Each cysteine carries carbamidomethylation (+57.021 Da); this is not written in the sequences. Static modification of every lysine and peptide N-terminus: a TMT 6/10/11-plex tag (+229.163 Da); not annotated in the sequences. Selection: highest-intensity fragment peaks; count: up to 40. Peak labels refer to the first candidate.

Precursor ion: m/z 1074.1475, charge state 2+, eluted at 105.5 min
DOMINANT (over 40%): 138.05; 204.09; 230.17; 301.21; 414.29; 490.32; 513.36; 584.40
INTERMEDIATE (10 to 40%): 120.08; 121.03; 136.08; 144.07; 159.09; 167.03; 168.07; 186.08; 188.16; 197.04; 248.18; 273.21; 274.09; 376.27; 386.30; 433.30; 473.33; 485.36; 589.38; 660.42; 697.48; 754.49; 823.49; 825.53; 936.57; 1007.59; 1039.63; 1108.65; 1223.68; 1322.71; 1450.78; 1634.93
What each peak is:
m/z 376.27: y1 +K
m/z 433.30: y2 +G
m/z 490.32: y3 +G
m/z 589.38: y4 +V
m/z 660.42: y5 +A
m/z 823.49: y6 +Y
m/z 936.57: y7 +L
m/z 1007.59: y8 +A
m/z 1108.65: y9 +T
m/z 1223.68: y10 +D
m/z 1634.93: y15
m/z 301.21: b1 +A
m/z 414.29: b2 +L
m/z 513.36: b3 +V
m/z 584.40: b4 +A
m/z 697.48: b5 +L
m/z 754.49: b6 +G
m/z 825.53: b7 +A
m/z 1039.63: b9 +VD
m/z 273.21: a1
m/z 386.30: a2
m/z 485.36: a3
m/z 136.08: immonium Y
m/z 230.17: whole tag
Best match: ALVALGAVDTALYAVGGK (0.99)
Calculated monoisotopic mass: 2146.2767 Da; Cleavages seen: 17 of 17; Residues whose order the peaks leave open: none

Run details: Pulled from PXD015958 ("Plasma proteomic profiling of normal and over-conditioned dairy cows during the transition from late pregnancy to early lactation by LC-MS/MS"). Sample from Bos taurus. Sample details: strain: Holstein; material: blood plasma. The protease here was trypsin. The instrument was Q Exactive Plus.